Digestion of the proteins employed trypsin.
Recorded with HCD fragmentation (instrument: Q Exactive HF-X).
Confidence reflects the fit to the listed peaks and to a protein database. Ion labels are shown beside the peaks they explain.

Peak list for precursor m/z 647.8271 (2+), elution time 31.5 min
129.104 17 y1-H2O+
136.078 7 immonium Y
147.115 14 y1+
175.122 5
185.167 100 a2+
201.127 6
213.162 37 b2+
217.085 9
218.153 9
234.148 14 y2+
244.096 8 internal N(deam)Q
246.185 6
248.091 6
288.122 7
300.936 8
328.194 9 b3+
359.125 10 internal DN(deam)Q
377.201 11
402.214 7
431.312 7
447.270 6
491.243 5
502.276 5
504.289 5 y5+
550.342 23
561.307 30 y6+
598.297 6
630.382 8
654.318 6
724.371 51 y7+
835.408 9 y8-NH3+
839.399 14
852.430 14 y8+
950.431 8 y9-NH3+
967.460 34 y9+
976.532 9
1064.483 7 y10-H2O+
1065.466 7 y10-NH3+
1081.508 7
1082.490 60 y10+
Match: VLDN(deam)QYGGNVSK (prob. 98%)
Calculated mass: 1293.6201 Da
Error: +15.1 ppm
Share of listed intensity explained: 72%
Order taken from the database: V1-L2, G8-V10